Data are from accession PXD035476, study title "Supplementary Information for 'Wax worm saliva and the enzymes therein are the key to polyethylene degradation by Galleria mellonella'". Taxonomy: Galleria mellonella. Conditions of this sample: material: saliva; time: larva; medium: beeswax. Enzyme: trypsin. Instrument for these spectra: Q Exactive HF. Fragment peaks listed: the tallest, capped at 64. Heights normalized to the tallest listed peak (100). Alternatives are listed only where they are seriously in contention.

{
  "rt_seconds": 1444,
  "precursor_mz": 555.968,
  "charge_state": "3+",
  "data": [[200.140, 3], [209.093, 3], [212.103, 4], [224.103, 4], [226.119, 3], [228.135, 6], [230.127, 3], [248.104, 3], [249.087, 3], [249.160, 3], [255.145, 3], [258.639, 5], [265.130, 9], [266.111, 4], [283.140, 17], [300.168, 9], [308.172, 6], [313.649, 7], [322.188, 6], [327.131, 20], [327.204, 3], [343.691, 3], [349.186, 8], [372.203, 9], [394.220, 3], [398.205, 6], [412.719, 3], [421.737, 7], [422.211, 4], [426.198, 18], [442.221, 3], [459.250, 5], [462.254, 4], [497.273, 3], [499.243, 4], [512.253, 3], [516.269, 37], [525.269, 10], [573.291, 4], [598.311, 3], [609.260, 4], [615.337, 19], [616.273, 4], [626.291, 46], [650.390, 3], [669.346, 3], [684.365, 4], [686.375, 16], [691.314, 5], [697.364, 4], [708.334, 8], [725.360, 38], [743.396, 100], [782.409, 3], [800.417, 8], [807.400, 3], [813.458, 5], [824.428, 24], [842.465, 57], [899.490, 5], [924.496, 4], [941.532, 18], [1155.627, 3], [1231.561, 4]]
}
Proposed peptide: NK[Carbamidomethyl]PNDVVVGAVGHFR
Probability correct: 50%
Also possible: [Carbamidomethyl]-NKPNDVVVGAVGHFR, probability 25%; anything else, probability 25%
Precursor neutral mass: 1664.882 Da
Assignments for the leading candidate: internal PN = 212.103, internal VGA = 228.135, y3^2 = 230.127, y4^2 = 258.639, b2-NH3 = 283.140, b2 = 300.168, y5^2 = 308.172, b5^2 = 313.649, y2 = 322.188, internal PND = 327.131, internal VVGA = 327.204, y6^2 = 343.691, y7^2 = 372.203, b7^2 = 412.719, y8^2 = 421.737, internal PNDV = 426.198, y3-NH3 = 442.221, y3 = 459.250, b8^2 = 462.254, y4-NH3 = 499.243, y4 = 516.269, internal PNDVV = 525.269, y5-NH3 = 598.311, b5-NH3 = 609.260, y5 = 615.337, b5 = 626.291, y6-NH3 = 669.346, y6 = 686.375, a6 = 697.364, b6-NH3 = 708.334, b6 = 725.360, y7 = 743.396, b7-NH3 = 807.400, b7 = 824.428, y8 = 842.465, y9 = 941.532, y11 = 1155.627